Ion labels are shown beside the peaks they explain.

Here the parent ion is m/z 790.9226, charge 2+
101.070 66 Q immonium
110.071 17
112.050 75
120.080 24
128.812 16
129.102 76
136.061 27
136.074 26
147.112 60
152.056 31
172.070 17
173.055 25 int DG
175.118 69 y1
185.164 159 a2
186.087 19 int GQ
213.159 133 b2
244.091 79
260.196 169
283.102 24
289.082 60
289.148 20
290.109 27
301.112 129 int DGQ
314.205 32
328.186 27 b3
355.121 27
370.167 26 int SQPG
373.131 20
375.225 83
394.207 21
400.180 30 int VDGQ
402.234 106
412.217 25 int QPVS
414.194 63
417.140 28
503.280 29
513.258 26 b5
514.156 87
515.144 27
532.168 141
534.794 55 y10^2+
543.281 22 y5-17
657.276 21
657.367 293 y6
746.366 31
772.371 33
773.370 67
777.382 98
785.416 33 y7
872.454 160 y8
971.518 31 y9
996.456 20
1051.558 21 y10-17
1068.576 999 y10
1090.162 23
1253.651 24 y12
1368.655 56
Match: IVDGQPVSQPGQTVR (almost certain)
Modified residues: none
Chemical formula: C67H113N21O23
Theoretical neutral mass: 1579.8318 Da
Error: -0.7 ppm
Share of listed intensity explained: 57%
Cleavages seen: 8 of 14
Source protein: Protein TonB (VC_1544, Q9KRU0)
Residues: 185-199
Organism: Vibrio cholerae
Observed mass: 1579.831 Da

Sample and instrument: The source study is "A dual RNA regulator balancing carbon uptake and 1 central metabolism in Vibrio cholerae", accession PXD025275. Sample from Vibrio cholerae O1 biovar El Tor str. N16961. Conditions of this sample: material: cell lysate immunoprecipitate; genotype: wild type with empty vector control; treatment: anti-FLAG pull-down; medium: LB; time: mid-log phase. Proteolytic enzyme: trypsin. For these measurements the instrument was Q Exactive Plus and fragmentation was done by HCD.